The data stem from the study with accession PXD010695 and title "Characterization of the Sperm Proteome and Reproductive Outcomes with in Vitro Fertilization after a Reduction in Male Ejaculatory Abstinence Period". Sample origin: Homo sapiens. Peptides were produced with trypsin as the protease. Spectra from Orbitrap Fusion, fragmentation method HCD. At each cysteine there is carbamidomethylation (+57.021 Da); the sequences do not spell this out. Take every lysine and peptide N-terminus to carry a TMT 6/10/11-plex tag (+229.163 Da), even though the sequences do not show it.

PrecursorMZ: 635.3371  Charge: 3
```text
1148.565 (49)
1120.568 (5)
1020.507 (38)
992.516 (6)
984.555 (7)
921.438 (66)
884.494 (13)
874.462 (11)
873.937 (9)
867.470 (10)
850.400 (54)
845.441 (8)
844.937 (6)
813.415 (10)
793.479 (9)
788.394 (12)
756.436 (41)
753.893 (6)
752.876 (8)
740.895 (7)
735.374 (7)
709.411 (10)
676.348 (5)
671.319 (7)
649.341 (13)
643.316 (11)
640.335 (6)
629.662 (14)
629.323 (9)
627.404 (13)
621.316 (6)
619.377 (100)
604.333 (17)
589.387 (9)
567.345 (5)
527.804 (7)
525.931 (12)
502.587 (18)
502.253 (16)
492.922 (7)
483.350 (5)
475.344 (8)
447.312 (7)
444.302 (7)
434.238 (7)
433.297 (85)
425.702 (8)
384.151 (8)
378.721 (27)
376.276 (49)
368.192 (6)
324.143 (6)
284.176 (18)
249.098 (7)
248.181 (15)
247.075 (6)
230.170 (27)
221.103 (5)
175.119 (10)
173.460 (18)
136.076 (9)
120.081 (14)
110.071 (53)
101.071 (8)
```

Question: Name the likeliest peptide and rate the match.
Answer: TLCMDAVQHWGK - very strong

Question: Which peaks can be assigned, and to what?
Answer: imm. Q 101.071; imm. H 110.071; intact tag 230.170; int. MD 247.075; int. HW 324.143; y1 376.276; y4²⁺ 378.721; y2 433.297; y5-NH3²⁺ 434.238; b2 444.302; y7²⁺ 527.804; b3 604.333; y3 619.377; prec-NH3³⁺ 629.662; b9²⁺ 643.316; b4 735.374; y4 756.436; b5 850.400; y5-NH3 867.470; y5 884.494; b6 921.438; a7 992.516; b7 1020.507; a8 1120.568; b8 1148.565

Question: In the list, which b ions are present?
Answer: b2, b3, b4, b5, b6, b7, b8 and b9.

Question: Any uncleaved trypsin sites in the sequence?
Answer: None were missed.